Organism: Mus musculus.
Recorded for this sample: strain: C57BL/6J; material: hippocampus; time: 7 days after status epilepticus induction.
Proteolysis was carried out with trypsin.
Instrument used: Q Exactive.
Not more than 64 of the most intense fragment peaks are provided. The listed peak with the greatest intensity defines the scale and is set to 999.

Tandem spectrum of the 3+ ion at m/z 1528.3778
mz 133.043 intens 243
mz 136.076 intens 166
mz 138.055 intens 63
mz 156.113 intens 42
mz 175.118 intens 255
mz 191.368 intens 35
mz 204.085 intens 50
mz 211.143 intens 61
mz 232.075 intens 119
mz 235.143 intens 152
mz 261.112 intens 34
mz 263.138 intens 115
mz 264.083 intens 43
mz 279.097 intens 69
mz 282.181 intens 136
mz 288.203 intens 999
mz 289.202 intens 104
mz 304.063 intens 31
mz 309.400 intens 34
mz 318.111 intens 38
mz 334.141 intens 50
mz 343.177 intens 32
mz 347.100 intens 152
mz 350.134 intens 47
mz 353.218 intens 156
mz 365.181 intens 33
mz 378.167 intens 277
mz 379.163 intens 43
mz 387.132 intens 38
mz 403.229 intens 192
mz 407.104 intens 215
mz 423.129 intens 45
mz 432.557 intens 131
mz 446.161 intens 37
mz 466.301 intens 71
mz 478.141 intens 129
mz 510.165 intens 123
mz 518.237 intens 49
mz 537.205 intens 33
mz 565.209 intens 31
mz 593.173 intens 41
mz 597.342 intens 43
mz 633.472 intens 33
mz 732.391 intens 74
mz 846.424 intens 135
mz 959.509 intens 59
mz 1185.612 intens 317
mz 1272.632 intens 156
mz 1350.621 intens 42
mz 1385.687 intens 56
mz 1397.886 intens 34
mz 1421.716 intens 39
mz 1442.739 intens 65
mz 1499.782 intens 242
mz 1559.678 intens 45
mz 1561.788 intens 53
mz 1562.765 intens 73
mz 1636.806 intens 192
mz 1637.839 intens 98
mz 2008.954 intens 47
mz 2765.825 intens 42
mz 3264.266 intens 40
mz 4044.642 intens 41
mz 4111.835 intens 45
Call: VYDAC[Carbamidomethyl]MDAFDC[Carbamidomethyl]LPLAALMNQQFLC[Carbamidomethyl]VHGGLSPEINTLDDIR (prob. 0.90)
Modifications: carbamidomethylation on C5, carbamidomethylation on C11 and carbamidomethylation on C24; Formula: C198H308N52O63S5; Monoisotopic mass: 4582.1099 Da; Precursor error: +0.4 ppm; Backbone bonds with an ion: 15 of 39; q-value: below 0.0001; Species: Mus musculus; Measured neutral mass: 4582.112 Da; Order taken from the database: V1-Y2, A4-L12, P13-A16, L17-V25, G28-L29, P31-E32, T35-D37
Ions assigned: Imm-C(cam) 133.043, Imm-Y 136.076, y1 175.118, internal-LP 211.143, internal-AC[Carbamidomethyl] 232.075, a2 235.143, b2 263.138, internal-YD 279.097, internal-PLA 282.181, y2 288.203, internal-MDA 318.111, internal-DAF 334.141, internal-DAC[Carbamidomethyl] 347.100, internal-YDA 350.134, internal-PLAA 353.218, b3 378.167, y3 403.229, internal-C[Carbamidomethyl]MD 407.104, internal-FDC[Carbamidomethyl] 423.129, internal-PLAAL 466.301, internal-DAC[Carbamidomethyl]M 478.141, internal-YDAC[Carbamidomethyl] 510.165, internal-NQQF 518.237, internal-PLAALM 597.342, y6 732.391, y7 846.424, y8 959.509, y10 1185.612, y11 1272.632, y24²⁺ 1385.687, y13 1442.739, y14 1499.782, y28²⁺ 1561.788, y15 1636.806